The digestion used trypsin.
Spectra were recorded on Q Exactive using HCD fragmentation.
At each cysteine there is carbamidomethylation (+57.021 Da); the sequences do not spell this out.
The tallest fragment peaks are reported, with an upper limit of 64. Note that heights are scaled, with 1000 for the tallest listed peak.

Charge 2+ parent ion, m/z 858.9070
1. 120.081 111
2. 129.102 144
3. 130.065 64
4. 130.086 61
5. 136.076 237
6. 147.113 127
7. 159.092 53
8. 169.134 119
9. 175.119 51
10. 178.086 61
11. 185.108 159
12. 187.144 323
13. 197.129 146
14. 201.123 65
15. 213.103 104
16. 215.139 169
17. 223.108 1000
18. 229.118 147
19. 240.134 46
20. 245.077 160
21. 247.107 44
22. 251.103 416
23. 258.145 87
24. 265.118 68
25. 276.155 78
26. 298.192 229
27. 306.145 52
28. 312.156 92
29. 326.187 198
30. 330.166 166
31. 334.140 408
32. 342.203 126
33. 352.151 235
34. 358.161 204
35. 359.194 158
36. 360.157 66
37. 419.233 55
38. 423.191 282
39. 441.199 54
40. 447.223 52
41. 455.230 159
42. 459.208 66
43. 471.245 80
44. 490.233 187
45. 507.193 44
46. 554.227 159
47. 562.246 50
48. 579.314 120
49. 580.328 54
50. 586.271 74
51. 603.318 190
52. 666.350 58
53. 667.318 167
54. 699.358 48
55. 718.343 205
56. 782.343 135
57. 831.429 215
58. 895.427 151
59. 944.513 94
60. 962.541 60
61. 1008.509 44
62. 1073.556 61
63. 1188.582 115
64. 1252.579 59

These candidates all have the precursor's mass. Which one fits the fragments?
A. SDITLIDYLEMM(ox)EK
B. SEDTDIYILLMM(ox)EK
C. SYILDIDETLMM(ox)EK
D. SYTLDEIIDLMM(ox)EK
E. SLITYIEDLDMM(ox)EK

Answer: D
The number of matched b and y ions is 4 for A, 5 for B, 6 for C, 11 for D and 6 for E.

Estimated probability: 95%
Ion assignments: y_1-H2O (129.102), y_1-NH3 (130.086), immonium Y (136.076), y_1 (147.113), internal TL-CO (187.144), internal TL-H2O (197.129), internal LD-CO (201.123), internal TL (215.139), a_2 (223.108), internal LD (229.118), internal DE (245.077), internal YT-H2O (247.107), b_2 (251.103), y_2-H2O (258.145), internal YT (265.118), y_2 (276.155), internal TLD-H2O (312.156), internal TLD (330.166), b_3-H2O (334.140), internal IID (342.203), b_3 (352.151), internal LDE (358.161), y_3-CH4SO (359.194), internal DLM (360.157), y_3 (423.191), b_4-H2O (447.223), internal TLDE (459.208), internal LDEI (471.245), y_4-CH4SO (490.233), internal DLMM(ox) (507.193), y_4 (554.227), b_5-H2O (562.246), y_5-CH4SO (603.318), y_5 (667.318), y_6-CH4SO (718.343), y_6 (782.343), y_7-CH4SO (831.429), y_7 (895.427), y_8-CH4SO (944.513), y_8 (1008.509), y_9-CH4SO (1073.556), y_10-CH4SO (1188.582), y_10 (1252.579)